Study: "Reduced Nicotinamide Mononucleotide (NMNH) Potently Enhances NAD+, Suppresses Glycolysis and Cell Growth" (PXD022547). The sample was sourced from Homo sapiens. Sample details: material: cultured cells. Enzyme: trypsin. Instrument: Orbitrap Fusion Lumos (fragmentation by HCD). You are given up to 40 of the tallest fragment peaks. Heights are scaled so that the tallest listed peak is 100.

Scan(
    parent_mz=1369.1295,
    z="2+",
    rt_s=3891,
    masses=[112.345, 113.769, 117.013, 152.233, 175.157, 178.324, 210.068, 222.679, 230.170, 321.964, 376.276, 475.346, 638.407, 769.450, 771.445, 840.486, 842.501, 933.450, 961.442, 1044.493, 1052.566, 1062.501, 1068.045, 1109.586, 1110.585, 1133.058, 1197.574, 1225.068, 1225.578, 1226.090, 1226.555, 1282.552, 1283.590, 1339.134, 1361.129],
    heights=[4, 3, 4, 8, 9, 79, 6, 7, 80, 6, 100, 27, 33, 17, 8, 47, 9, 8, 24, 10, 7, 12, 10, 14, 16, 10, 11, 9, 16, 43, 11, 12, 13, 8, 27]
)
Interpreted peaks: y1 +K[TMT6plex] 376.28 | y2 +V 475.35 | y3 +Y 638.41 | y4 +M 769.45 | y5 +A 840.49 | y7 +PD 1052.57 | y8 +G 1109.59 | b6 961.44 | b7 +T 1062.50 | b7-H2O 1044.49 | a6 933.45 | cleaved tag 230.17 | y8+i 1110.59
Call: [Acetyl]-MDGEEK[TMT6plex]TYGGC[Carbamidomethyl]EGPDAMYVK[TMT6plex]
Estimated probability: 0.99
Alternative assignments: n/a
Explained intensity: 56% | Bonds covered: 9 of 19 | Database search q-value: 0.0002 | Species: Homo sapiens | Order not shown by the fragments: M1-K6, Y8-E12, P14-D15